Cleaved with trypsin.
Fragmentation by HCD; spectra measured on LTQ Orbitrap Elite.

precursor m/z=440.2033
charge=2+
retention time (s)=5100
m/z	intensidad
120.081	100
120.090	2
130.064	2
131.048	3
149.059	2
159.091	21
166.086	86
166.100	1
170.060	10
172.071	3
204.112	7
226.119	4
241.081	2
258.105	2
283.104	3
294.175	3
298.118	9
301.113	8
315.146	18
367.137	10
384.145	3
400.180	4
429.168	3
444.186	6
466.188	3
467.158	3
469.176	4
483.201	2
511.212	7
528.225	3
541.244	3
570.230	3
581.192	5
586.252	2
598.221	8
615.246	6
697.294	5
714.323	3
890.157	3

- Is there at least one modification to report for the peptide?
  No.

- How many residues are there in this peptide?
  Number of residues: 7.

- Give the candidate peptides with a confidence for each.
  WQEGNVF (90%)

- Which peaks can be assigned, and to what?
  120.081 [imm F], 166.086 [y1], 159.091 [imm W], 315.146 [b2], 298.118 [b2-NH3], 301.113 [int. EGN], 598.221 [b5-NH3], 615.246 [b5], 444.186 [b3], 697.294 [b6-NH3], 400.180 [int. EGNV], 714.323 [b6], 172.071 [int. GN], 283.104 [int. EGN-H2O], 483.201 [b4-H2O]

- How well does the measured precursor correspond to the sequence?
  Against the calculated m/z of 440.2034, the error is -0.3 ppm.

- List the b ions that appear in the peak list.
  b2, b3, b5 and b6.